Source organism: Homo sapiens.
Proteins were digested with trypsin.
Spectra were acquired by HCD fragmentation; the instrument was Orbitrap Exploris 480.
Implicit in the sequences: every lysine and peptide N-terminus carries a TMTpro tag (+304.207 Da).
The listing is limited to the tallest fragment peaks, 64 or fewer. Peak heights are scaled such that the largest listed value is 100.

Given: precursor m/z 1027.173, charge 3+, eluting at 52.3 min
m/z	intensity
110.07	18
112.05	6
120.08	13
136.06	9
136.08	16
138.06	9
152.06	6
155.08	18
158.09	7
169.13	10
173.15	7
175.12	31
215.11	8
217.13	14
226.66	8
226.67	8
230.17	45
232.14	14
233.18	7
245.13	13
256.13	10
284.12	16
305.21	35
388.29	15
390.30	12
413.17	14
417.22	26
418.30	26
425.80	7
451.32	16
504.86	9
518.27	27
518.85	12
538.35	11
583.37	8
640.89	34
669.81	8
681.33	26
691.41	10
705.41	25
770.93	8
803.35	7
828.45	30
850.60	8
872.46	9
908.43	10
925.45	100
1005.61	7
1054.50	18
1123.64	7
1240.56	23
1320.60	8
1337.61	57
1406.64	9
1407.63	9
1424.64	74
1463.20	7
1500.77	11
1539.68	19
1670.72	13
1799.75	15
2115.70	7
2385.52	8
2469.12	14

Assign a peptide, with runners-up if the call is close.
LKSVEDEMDSPGEEPFYTGQGR (almost certain)

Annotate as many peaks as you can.
925.45 -> y8, 1424.64 -> y13, 1337.61 -> y12, 305.21 -> whole tag, 640.89 -> b6^2, 175.12 -> y1, 828.45 -> b9^2, 518.27 -> y5, 418.30 -> b1, 681.33 -> y6, 417.22 -> y4, 705.41 -> b7^2, 1240.56 -> y11, 1539.68 -> y14, 1054.50 -> y9, 155.08 -> int PG, 284.12 -> int PGE, 136.08 -> Imm-Y, 1799.75 -> y16, 413.17 -> int PGEE, 217.13 -> int PF-28, 232.14 -> y2, 1670.72 -> y15, 120.08 -> Imm-F, 245.13 -> int PF, 390.30 -> a1, 518.85 -> b4^2, 908.43 -> y8-17, 1406.64 -> y13-18, 1407.63 -> y13-17, 1320.60 -> y12-17, 583.37 -> b5^2, 850.60 -> b2, 215.11 -> y2-17, 770.93 -> b8^2, 158.09 -> y1-17, 425.80 -> b2^2

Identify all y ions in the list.
y1, y2, y4, y5, y6, y8, y9, y11, y12, y13, y14, y15 and y16.

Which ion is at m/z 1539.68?
The ion y14 accounts for m/z 1539.68: the last 14 residues (DSPGEEPFYTGQGR), charge 1+.

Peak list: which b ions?
b1, b2, b4, b5, b6, b7, b8 and b9.